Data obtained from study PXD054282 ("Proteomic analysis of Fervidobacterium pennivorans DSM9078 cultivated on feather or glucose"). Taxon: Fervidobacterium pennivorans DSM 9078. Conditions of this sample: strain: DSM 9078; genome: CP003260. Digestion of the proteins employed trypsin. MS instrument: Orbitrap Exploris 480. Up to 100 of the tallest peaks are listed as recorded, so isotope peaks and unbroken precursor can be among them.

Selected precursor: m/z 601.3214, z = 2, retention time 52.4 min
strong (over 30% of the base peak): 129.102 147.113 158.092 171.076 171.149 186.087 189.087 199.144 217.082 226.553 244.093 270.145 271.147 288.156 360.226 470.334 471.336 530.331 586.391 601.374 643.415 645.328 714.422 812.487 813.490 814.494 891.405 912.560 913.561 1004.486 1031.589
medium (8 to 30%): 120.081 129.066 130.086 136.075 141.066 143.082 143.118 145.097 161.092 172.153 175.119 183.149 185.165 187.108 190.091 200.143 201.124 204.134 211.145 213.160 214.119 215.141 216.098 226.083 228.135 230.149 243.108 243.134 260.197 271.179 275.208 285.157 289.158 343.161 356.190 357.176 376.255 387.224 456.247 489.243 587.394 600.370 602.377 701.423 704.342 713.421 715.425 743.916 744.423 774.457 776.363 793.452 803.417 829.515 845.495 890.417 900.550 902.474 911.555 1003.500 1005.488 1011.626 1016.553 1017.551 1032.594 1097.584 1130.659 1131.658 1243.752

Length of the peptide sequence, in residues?
Residues: 13.

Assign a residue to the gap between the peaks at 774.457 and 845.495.
Gap 71.038: alanine (A), residue mass 71.037.

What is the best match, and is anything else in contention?
NAGNAMLGIGVGK, near certain

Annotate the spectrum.
147.113 y1
204.134 y2
360.226 y4
530.331 y6
643.415 y7
774.457 y8
845.495 y9
1016.553 y11
186.087 b2
243.108 b3
129.102 y1-H2O
130.086 y1-NH3
187.108 y2-NH3
226.083 b3-NH3
158.092 a2
1017.551 y11+i
Probably mixed in: TDVNELVMAKDPLTKK (3+), giving b2 217.082, y2 275.208, y3 376.255, y5 586.391, y6 701.423, y7 829.515, y8 900.550, y9 1031.589, y10 1130.659, y11 1243.752